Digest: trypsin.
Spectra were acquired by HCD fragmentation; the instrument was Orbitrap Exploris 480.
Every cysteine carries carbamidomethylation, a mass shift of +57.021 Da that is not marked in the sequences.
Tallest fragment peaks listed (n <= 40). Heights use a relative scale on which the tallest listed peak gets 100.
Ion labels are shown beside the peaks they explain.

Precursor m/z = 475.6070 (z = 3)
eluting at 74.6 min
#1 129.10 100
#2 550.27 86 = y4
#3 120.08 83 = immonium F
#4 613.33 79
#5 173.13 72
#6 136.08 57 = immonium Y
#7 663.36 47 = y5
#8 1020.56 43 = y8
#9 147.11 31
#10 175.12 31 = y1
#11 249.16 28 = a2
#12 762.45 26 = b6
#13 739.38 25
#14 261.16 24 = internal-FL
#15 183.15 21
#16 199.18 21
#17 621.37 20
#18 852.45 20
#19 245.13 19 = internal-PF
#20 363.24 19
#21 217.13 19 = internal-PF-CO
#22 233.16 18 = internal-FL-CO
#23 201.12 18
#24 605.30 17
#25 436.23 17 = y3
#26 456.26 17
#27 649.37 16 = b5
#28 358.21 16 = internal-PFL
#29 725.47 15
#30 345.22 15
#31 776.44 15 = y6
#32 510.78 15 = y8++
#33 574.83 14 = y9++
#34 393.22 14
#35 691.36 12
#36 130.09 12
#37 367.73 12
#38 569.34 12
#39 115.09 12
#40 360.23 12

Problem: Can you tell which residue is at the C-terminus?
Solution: Arginine, symbol R.

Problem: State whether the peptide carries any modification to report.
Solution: No, there is none to report.

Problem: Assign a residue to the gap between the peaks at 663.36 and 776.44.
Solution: The spacing of 113.08 matches leucine or isoleucine (L/I), whose residue mass is 113.08.

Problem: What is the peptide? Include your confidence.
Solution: LYKPFLLNNFR
Confidence: 0.99
Runners-up: none close

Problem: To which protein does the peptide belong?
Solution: UDP-glucose 6-dehydrogenase (BT_0829, Q8A9I6, Bacteroides thetaiotaomicron), residues 187 to 197; number of other genes with the same peptide: 9.